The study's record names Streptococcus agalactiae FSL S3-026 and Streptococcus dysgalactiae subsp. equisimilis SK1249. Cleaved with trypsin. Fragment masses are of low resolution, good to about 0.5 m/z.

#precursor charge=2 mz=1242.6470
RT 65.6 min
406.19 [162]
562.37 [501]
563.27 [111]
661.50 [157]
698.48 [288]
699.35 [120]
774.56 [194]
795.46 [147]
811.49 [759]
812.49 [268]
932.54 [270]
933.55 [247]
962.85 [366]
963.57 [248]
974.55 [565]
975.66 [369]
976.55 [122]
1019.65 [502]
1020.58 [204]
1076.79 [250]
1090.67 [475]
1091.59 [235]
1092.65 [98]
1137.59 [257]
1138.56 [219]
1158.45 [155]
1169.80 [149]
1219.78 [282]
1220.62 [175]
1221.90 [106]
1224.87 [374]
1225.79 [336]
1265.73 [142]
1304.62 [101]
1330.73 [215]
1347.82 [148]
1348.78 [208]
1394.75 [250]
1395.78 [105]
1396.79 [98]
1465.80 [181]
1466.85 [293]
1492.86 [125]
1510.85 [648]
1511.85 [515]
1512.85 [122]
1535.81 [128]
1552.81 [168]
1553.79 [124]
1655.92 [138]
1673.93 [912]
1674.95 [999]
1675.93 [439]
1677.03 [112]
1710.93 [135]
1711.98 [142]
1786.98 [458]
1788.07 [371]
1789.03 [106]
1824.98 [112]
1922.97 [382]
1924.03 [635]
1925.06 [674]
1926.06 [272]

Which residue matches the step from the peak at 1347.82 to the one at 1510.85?
The difference is 163.03, which corresponds to tyrosine (Y), residue mass 163.06.

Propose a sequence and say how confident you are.
GLYNIHLYYQEASGTLVGVTGTK (very high)

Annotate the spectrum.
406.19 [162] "y4"
562.37 [501] "y6"
563.27 [111] "y6 13C"
661.50 [157] "y7"
698.48 [288] "b6"
699.35 [120] "b6 13C"
774.56 [194] "y8"
795.46 [147] "none"
811.49 [759] "b7"
812.49 [268] "b7 13C"
932.54 [270] "y10"
933.55 [247] "none"
962.85 [366] "y18++"
963.57 [248] "none"
974.55 [565] "b8"
975.66 [369] "b8 13C"
976.55 [122] "none"
1019.65 [502] "y11"
1020.58 [204] "y11 13C"
1076.79 [250] "none"
1090.67 [475] "y12"
1091.59 [235] "y12 13C"
1092.65 [98] "none"
1137.59 [257] "b9"
1138.56 [219] "b9 13C"
1158.45 [155] "none"
1169.80 [149] "b22++"
1219.78 [282] "y13"
1220.62 [175] "y13 13C"
1221.90 [106] "none"
1224.87 [374] "none"
1225.79 [336] "none"
1265.73 [142] "b10"
1304.62 [101] "none"
1330.73 [215] "y14-NH3"
1347.82 [148] "y14"
1348.78 [208] "none"
1394.75 [250] "b11"
1395.78 [105] "b11 13C"
1396.79 [98] "none"
1465.80 [181] "b12"
1466.85 [293] "none"
1492.86 [125] "y15-H2O"
1510.85 [648] "y15"
1511.85 [515] "y15 13C"
1512.85 [122] "none"
1535.81 [128] "b13-NH3"
1552.81 [168] "b13"
1553.79 [124] "b13 13C"
1655.92 [138] "y16-H2O"
1673.93 [912] "y16"
1674.95 [999] "y16 13C"
1675.93 [439] "none"
1677.03 [112] "none"
1710.93 [135] "b15"
1711.98 [142] "b15 13C"
1786.98 [458] "y17"
1788.07 [371] "y17 13C"
1789.03 [106] "none"
1824.98 [112] "none"
1922.97 [382] "b17"
1924.03 [635] "y18"
1925.06 [674] "y18 13C"
1926.06 [272] "none"

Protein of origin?
C3-binding GBS surface protein (gbcA, Q5YLN9, Streptococcus agalactiae), residues 358 to 380; it is shared, with other genes numbering 5.